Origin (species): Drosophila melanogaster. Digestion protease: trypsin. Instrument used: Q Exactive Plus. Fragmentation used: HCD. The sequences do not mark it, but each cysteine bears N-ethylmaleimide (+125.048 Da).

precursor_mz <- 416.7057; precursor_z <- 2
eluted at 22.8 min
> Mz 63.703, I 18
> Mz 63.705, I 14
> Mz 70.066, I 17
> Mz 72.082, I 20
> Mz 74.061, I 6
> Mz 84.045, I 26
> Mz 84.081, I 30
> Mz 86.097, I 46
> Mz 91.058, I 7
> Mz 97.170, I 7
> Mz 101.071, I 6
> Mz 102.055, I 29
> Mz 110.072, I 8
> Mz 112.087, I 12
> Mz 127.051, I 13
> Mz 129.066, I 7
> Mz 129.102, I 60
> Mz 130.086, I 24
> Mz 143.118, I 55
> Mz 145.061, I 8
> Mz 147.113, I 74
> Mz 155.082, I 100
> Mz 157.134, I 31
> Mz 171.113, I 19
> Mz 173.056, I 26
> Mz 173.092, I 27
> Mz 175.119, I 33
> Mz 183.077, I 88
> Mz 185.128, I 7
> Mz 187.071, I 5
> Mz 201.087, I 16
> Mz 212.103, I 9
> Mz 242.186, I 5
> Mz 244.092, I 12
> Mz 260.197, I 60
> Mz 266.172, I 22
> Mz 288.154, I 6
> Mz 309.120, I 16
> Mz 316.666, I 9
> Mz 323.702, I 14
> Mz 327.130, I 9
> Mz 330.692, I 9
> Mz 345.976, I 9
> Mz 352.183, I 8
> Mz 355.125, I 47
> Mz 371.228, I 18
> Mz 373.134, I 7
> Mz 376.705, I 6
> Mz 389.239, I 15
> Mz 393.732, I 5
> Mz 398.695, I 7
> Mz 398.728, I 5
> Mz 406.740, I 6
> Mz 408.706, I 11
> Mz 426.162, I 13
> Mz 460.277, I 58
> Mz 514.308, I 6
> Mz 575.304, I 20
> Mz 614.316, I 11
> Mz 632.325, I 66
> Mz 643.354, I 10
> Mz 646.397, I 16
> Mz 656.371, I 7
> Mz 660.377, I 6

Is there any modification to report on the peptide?
No, none.

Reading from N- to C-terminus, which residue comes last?
It is lysine (K).

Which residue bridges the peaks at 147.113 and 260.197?
The spacing comes out at 113.084. That corresponds to leucine or isoleucine (L/I), residue mass 113.084.

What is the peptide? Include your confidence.
EAGDAELK
P(correct): 0.99

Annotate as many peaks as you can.
147.113 is y1, 260.197 is y2, 389.239 is y3, 460.277 is y4, 575.304 is y5, 288.154 is y5 2+, 632.325 is y6, 316.666 is y6 2+, 352.183 is y7 2+, 201.087 is b2, 373.134 is b4, 129.102 is y1-H2O, 130.086 is y1-NH3, 242.186 is y2-H2O, 371.228 is y3-H2O, 614.316 is y6-H2O, 183.077 is b2-H2O, 355.125 is b4-H2O, 426.162 is b5-H2O, 102.055 is a1, 173.092 is a2, 101.071 is internal AG-CO, 129.066 is internal AG, 145.061 is internal GD-CO, 173.056 is internal GD, 187.071 is internal DA, 244.092 is internal AGD, 84.045 is imm. E-H2O, 84.081 is imm. K-NH3, 86.097 is imm. L/I

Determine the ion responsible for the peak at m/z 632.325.
m/z 632.325 is y6: the last 6 residues (GDAELK), charge 1+.